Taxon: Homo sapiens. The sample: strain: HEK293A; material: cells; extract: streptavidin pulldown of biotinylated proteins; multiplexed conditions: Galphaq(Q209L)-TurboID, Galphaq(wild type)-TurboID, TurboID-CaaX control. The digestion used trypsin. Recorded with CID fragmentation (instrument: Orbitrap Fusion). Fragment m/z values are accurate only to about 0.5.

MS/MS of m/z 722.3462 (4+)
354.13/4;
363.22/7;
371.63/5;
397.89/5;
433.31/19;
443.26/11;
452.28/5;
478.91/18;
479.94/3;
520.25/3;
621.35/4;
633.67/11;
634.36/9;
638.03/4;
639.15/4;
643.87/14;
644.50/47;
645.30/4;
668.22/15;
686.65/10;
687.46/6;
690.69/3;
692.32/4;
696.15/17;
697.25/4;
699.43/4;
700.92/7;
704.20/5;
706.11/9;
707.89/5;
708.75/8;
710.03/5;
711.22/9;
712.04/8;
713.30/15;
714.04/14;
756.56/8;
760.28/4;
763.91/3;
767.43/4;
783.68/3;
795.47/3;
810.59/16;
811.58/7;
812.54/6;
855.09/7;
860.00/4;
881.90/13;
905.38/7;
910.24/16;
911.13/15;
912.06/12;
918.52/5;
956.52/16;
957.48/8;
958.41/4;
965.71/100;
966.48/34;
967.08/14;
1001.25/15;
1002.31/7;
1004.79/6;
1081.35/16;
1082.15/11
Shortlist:
1. (+304.21)-M(+15.99)SGEC(+57.02)APNVSVSVSTSHTTISGGGSR as its M+1 isotope	0.50
2. (+304.21)-M(+15.99)SGEC(+57.02)APN(+0.98)VSVSVSTSHTTISGGGSR	0.40
Source protein: Keratin, type II cytoskeletal 1 (KRT1, P04264); Protein positions: 493-518; Taxon: Homo sapiens; Precursor neutral mass: 2885.356 Da (M+1 peak)
Peak assignments (best match):
354.13/4 none;
363.22/7 none;
371.63/5 none;
397.89/5 none;
433.31/19 y5;
443.26/11 none;
452.28/5 b1;
478.91/18 y15^3 or b6^2;
479.94/3 none;
520.25/3 y6;
621.35/4 none;
633.67/11 none;
634.36/9 none;
638.03/4 none;
639.15/4 none;
643.87/14 none;
644.50/47 none;
645.30/4 none;
668.22/15 none;
686.65/10 none;
687.46/6 none;
690.69/3 none;
692.32/4 none;
696.15/17 none;
697.25/4 none;
699.43/4 none;
700.92/7 none;
704.20/5 none;
706.11/9 none;
707.89/5 none;
708.75/8 none;
710.03/5 none;
711.22/9 none;
712.04/8 none;
713.30/15 none;
714.04/14 none;
756.56/8 none;
760.28/4 none;
763.91/3 none;
767.43/4 none;
783.68/3 none;
795.47/3 none;
810.59/16 y17^2;
811.58/7 none;
812.54/6 none;
855.09/7 none;
860.00/4 y18^2;
881.90/13 none;
905.38/7 none;
910.24/16 none;
911.13/15 none;
912.06/12 none;
918.52/5 none;
956.52/16 b6;
957.48/8 none;
958.41/4 none;
965.71/100 y20^2;
966.48/34 none;
967.08/14 none;
1001.25/15 y21^2;
1002.31/7 none;
1004.79/6 none;
1081.35/16 y22^2;
1082.15/11 none